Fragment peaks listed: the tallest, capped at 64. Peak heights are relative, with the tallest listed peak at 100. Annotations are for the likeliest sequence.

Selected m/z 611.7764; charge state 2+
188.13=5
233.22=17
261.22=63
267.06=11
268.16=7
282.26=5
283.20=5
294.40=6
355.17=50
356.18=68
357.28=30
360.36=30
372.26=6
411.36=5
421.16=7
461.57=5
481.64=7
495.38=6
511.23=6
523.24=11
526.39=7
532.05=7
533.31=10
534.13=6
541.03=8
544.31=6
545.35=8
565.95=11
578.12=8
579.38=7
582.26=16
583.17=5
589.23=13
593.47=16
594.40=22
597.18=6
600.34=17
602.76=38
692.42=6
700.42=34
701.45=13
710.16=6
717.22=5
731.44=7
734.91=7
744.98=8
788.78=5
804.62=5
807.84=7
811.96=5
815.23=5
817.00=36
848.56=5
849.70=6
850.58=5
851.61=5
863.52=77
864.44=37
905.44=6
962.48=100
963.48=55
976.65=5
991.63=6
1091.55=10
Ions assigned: 233.22 [a2], 261.22 [b2], 294.40 [y2], 360.36 [b3], 495.38 [a4], 523.24 [b4], 582.26 [a5], 602.76 [p-H2O 2+], 700.42 [y6], 701.45 [y6 isotope], 863.52 [y7], 864.44 [y7 isotope], 962.48 [y8], 963.48 [y8 isotope], 1091.55 [y9]
Rank 1: MEVYSGDFFK 0.98
Elemental formula: C57H79N11O17S
Theoretical neutral mass: 1221.5376 Da
Precursor error: +0.5 ppm
Cleavages seen: 5 of 9
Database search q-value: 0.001

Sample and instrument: Organisms in this study: Bathymodiolus thermophilus and Bathymodiolus azoricus. The sample: material: gill tissue. Digestion was done with trypsin. Fragment m/z values are accurate only to about 0.5.